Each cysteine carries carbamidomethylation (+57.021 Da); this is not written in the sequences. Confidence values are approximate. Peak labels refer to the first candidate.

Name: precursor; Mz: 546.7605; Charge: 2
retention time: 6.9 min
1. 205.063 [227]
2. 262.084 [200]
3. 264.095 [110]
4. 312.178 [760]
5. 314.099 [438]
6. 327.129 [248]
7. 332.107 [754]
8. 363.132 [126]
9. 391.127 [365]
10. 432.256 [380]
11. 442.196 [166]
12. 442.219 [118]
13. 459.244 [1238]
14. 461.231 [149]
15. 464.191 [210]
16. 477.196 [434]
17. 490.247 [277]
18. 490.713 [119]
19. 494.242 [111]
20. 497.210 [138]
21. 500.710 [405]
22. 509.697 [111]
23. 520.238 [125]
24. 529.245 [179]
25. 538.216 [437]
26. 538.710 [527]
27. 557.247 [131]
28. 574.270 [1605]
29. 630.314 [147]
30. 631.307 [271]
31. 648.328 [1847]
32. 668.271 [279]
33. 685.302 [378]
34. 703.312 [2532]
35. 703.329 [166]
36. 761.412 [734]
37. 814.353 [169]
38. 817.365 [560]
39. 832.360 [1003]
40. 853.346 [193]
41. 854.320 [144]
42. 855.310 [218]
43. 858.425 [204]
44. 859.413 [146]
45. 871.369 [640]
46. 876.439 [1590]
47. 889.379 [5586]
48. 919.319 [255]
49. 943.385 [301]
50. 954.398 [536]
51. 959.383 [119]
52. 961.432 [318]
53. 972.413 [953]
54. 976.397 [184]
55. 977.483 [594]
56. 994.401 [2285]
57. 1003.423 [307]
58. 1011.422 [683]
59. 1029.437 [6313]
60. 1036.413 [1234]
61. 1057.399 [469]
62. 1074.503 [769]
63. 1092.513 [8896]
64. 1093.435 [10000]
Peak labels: 314.099 is b3-H2O; 332.107 is b3; 432.256 is y3; 630.314 is y5-H2O; 631.307 is y5-NH3; 648.328 is y5; 761.412 is y6; 817.365 is b7; 858.425 is y7-H2O; 859.413 is y7-NH3; 876.439 is y7; 977.483 is y8; 1092.513 is parent
Potential peptides: {"DTDLTDREK": "90%"}
Formula: C43H73N13O20; Monoisotopic mass: 1091.5095 Da; Precursor mass error: -2.8 ppm; Explained intensity: 27%; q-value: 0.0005; Protein: EH domain-containing and endocytosis protein 1 (EDE1, P34216); Protein positions: 809-817; Order taken from the database: T5-D6, E8-K9

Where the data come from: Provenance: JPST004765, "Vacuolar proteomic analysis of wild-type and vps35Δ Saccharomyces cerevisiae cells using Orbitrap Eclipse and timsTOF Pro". Sample organism: Saccharomyces cerevisiae. Conditions of this sample: strain: BY4741; material: isolated vacuoles; genotype: wild type; time: stationary phase. enzyme=trypsin.